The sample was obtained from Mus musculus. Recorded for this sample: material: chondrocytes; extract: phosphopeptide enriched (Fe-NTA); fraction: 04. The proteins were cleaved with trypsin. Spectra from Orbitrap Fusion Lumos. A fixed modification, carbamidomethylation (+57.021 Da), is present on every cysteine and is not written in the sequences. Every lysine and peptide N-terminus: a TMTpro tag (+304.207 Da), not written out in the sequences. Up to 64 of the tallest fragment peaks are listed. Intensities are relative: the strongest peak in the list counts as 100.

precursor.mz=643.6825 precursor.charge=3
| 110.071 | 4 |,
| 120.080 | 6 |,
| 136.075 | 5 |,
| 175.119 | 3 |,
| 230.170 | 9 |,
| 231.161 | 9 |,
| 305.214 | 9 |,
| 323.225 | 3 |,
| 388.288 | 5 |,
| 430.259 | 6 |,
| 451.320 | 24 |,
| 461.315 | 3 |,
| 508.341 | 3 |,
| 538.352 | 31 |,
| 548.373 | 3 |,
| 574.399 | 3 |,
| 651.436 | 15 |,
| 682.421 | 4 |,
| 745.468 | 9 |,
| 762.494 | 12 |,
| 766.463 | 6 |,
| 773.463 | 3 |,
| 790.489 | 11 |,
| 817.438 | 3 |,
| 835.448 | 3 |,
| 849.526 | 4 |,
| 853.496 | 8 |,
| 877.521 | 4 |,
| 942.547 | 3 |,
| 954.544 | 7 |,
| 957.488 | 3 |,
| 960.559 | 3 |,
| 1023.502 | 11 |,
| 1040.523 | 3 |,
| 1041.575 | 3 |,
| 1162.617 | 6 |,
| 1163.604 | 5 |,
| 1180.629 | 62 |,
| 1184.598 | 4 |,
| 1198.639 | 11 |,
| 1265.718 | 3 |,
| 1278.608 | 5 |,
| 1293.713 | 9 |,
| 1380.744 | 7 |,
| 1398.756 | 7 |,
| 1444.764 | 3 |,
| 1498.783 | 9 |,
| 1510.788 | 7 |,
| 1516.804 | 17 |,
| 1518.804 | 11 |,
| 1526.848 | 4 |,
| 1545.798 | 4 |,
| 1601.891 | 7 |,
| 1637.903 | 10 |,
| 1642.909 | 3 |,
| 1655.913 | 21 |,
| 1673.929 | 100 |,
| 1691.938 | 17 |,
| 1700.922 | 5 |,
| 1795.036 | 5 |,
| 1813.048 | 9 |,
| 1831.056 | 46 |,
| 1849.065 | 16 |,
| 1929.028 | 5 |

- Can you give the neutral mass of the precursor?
  First m/z − 1.00728, then × 3: 1928.026 Da.

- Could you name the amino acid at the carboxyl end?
  Residue: lysine (K).

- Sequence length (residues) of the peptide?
  It contains 11 residues.

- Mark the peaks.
  F immonium: 120.080
b1^2: 231.161
cleaved tag: 305.214
y1: 451.320
b1: 461.315
y2: 538.352
b2: 574.399
y3: 651.436
y4: 766.463
b4-H3PO4: 790.489
y5: 853.496
b5-H3PO4: 877.521
y6: 954.544
b5-H2O: 957.488
y7: 1041.575
b8-H3PO4: 1180.629
b8: 1278.608
b9-H3PO4: 1293.713
b10-H3PO4: 1380.744
precursor: 1929.028

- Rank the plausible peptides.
  RIS(ph)FSTSDISK
Posterior probability: 0.95